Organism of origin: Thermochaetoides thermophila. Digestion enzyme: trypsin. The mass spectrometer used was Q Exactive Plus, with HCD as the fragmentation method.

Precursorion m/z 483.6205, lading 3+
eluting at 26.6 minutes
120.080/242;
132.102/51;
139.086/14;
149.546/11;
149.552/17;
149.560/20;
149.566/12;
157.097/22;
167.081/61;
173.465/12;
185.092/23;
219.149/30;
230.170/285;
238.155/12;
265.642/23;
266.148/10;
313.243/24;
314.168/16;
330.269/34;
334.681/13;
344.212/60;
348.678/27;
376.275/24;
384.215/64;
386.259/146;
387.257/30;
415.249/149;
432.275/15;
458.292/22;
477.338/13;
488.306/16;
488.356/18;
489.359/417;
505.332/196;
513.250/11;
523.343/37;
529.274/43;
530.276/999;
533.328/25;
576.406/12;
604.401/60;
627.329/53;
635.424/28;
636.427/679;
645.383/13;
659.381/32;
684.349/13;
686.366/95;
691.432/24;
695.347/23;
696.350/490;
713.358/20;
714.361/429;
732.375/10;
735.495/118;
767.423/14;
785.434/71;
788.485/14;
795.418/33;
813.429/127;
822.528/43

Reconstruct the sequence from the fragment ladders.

The precursor ion (m/z 483.6205, charge 3+) has a neutral mass of 1447.840 Da.

Beginning at water plus a proton (19.018), read the y ions from the C-terminus:
y1 132.102: +113.084 = L/I
y2 489.359: +357.257 = K(+229.16)
y3 636.427: +147.068 = F
y4 735.495: +99.068 = V
y5 822.528: +87.033 = S
Last y ion to MH+: 626.32 = a stretch that the mass alone does not identify

The b ladder begins at 1.007 (a proton) and is read from the N-terminus:
b1 344.212: +343.205 = N with the terminal +229.16
b2 415.249: +71.037 = A
b3 530.276: +115.027 = D
b4 627.329: +97.053 = P
b5 714.361: +87.032 = S
b6 813.429: +99.068 = V
MH+ minus water minus the last b ion: 617.41 = a stretch that the mass alone does not identify

matched_peptide = (tmt)-NADPSVFK(tmt)L; calculated_mass = 1447.844 Da. The mass differences alone cannot distinguish L from I.

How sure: confident, 99%
Matched peaks: 132.10 = y1 | 489.36 = y2 | 636.43 = y3 | 735.50 = y4 | 822.53 = y5 | 344.21 = b1 | 415.25 = b2 | 530.28 = b3 | 627.33 = b4 | 714.36 = b5 | 813.43 = b6 | 659.38 = b8^2 | 513.25 = b3-NH3 | 696.35 = b5-H2O | 795.42 = b6-H2O | 387.26 = a2 | 686.37 = a5 | 785.43 = a6 | 157.10 = internal PS-CO | 167.08 = internal PS-H2O | 185.09 = internal PS | 477.34 = internal FK(tmt)-CO | 505.33 = internal FK(tmt) | 604.40 = internal VFK(tmt) | 691.43 = internal SVFK(tmt) | 788.49 = internal PSVFK(tmt) | 120.08 = imm F | 230.17 = intact tag